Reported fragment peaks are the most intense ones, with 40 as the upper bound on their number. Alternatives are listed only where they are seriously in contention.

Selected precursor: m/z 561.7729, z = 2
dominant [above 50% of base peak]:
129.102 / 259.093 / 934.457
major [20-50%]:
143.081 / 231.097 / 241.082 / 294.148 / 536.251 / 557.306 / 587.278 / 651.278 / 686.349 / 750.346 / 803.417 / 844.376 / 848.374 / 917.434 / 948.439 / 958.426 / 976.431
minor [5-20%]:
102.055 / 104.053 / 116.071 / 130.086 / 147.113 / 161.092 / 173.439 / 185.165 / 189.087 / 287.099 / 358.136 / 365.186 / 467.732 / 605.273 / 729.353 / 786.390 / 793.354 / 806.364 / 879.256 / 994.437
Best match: STMERWGQK (firm)
PTMs: none; Formula: C47H75N15O15S; Bond coverage: 5 of 8; Protein's organism: Homo sapiens
Fragment annotation: Imm-E at 102.055; Imm-M at 104.053; y1-H2O at 129.102; y1-NH3 at 130.086; y1 at 147.113; a2 at 161.092; b2 at 189.087; y7 2+ at 467.732; b5 at 605.273; y6-NH3 at 786.390; y6 at 803.417; b7 at 848.374; y7-NH3 at 917.434; y7 at 934.457; a8 at 948.439; b8-H2O at 958.426; b8 at 976.431
Probable co-eluting peptide: EEIVDGNAKM[Oxidation], charge 2, m/z 561.26; its peaks: b2 at 259.093; y2 at 294.148; y3 at 365.186; y5 at 536.251; y6 at 651.278; y7 at 750.346

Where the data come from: Source species: Homo sapiens. The experiment did not involve protease digestion of the sample. Acquisition instrument: Orbitrap Fusion.